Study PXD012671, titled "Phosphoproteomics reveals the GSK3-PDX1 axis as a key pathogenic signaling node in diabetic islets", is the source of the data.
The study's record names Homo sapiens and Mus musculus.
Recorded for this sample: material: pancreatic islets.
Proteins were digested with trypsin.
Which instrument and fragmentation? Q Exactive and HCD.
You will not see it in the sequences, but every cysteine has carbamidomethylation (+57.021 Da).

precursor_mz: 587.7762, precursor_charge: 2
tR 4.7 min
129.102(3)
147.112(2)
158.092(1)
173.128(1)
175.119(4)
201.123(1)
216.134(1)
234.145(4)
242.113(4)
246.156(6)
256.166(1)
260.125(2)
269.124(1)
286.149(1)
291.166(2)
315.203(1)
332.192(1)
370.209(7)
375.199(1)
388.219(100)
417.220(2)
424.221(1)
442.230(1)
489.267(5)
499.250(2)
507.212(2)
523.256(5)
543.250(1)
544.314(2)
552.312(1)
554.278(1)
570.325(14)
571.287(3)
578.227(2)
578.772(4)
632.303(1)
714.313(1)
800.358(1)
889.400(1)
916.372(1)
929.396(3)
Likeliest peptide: ERQEQEEAR
Reliability: 0.99
PTMs: none
Intensity explained: 16%
Backbone bonds with an ion: 6 of 8
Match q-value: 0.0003
Measured neutral mass: 1173.538 Da
Explained peaks: 175.119 y1 | 246.156 y2 | 375.199 y3 | 632.303 y5 | 889.400 y7 | 523.256 y8²⁺ | 286.149 b2 | 543.250 b4 | 800.358 b6 | 929.396 b7 | 158.092 y1-NH3 | 269.124 b2-NH3 | 578.772 precursor-H2O²⁺